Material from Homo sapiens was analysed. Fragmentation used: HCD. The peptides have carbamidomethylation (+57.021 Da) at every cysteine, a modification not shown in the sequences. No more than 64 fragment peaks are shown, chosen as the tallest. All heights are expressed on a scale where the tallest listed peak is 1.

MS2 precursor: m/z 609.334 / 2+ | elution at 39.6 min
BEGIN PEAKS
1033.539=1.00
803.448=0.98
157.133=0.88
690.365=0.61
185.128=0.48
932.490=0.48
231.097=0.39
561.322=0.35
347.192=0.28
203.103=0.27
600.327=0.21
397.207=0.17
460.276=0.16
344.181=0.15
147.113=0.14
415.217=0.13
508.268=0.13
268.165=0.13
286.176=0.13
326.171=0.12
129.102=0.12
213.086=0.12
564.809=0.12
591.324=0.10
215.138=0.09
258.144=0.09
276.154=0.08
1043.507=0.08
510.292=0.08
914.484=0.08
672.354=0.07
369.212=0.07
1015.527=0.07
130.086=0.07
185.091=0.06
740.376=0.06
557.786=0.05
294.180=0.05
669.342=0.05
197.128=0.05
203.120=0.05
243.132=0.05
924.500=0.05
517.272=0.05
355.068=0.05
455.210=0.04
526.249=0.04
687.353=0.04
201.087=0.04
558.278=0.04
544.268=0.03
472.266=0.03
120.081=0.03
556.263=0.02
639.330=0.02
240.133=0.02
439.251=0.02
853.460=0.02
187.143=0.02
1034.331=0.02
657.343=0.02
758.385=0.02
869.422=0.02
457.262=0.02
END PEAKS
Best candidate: ALTELETLAEK
Posterior probability: 99%
Mods: none; Monoisotopic mass: 1216.6551 Da
Fragment assignments: 147.113 y1, 276.154 y2, 347.192 y3, 460.276 y4, 561.322 y5, 690.365 y6, 803.448 y7, 932.490 y8, 1033.539 y9, 517.272 y9^2+, 185.128 b2, 286.176 b3, 415.217 b4, 657.343 b6, 758.385 b7, 129.102 y1-18, 130.086 y1-17, 258.144 y2-18, 672.354 y6-18, 914.484 y8-18, 1015.527 y9-18, 508.268 y9-18^2+, 564.809 y10-18^2+, 268.165 b3-18, 397.207 b4-18, 510.292 b5-18, 639.330 b6-18, 740.376 b7-18, 853.460 b8-18, 924.500 b9-18, 157.133 a2, 600.327 precursor-18^2+, 187.143 internal LT-28, 197.128 internal LT-18, 201.087 internal AE, 203.103 internal TE-28, 213.086 internal TE-18, 215.138 internal LT, 231.097 internal TE, 243.132 internal EL, 326.171 internal LTE-18, 344.181 internal LTE, 457.262 internal LTEL